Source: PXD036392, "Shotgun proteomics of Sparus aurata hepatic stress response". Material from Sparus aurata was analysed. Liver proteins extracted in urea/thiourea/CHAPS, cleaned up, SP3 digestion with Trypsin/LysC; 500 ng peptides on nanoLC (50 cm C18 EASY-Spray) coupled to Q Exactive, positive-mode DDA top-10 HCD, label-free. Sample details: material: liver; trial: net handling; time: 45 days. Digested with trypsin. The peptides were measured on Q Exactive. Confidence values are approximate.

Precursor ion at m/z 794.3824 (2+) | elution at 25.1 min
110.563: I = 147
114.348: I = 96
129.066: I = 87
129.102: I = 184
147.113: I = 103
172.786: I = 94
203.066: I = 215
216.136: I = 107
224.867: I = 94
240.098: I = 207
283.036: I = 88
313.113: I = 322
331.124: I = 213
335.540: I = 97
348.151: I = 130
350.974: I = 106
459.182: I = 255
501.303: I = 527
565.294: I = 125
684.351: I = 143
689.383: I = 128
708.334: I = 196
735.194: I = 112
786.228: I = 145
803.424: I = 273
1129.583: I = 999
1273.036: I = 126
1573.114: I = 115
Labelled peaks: y1 at 147.113 | y5 at 501.303 | y7 at 689.383 | y8 at 803.424 | y11 at 1129.583 | y11^2 at 565.294 | b2 at 203.066 | b3 at 331.124 | b4 at 459.182 | y1-H2O at 129.102 | y13-H2O^2 at 684.351 | b3-H2O at 313.113
Best hit: DSQQPTQNSTPSGLK
Chance of being right: 99%
Other contenders: none in contention
PTMs: none; Formula: C64H106N20O27; Monoisotopic mass: 1586.7536 Da; Error: -2.1 ppm; Matched intensity: 64%; Precursor neutral mass: 1586.750 Da; Specificity: one end was not made by the enzyme; Stretches of unproven order: D1-S2, P5-Q7, S9-T10, P11-L14